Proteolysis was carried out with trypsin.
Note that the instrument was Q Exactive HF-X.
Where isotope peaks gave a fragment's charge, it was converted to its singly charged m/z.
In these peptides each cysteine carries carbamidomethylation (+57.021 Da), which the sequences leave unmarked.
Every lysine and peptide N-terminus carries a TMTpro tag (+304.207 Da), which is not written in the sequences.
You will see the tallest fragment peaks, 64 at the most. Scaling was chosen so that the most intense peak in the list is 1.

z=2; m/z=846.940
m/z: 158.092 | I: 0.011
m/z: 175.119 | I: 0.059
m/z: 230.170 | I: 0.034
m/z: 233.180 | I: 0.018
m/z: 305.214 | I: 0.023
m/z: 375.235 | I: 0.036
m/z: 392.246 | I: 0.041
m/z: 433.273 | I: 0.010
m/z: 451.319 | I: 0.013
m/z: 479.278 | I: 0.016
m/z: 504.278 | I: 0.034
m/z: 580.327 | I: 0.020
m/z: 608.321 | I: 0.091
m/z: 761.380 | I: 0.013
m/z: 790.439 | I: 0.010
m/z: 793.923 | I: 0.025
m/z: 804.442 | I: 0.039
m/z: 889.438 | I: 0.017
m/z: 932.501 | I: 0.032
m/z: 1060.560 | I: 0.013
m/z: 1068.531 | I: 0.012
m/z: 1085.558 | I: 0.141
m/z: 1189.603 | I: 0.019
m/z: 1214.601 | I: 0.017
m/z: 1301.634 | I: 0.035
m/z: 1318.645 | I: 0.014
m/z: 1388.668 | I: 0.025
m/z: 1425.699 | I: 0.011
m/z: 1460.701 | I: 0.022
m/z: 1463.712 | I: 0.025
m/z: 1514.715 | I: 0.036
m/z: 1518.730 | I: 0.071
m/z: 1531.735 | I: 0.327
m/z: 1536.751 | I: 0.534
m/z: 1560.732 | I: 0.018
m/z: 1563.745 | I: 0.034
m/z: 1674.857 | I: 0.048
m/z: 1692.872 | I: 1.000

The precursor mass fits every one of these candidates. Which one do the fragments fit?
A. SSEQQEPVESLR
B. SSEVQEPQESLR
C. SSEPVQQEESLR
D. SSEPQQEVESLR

Candidate C.

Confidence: almost certain
Assignments: 1692.872 p, 1085.558 y9, 608.321 b3, 175.119 y1, 392.246 b1, 804.442 b5, 375.235 y3, 1301.634 y11, 504.278 y4, 932.501 b6, 305.214 intact tag, 580.327 a3, 1189.603 b8, 889.438 y7, 1214.601 y10, 479.278 b2, 1318.645 b9, 1060.560 b7, 761.380 y6, 1068.531 y9-NH3, 158.092 y1-NH3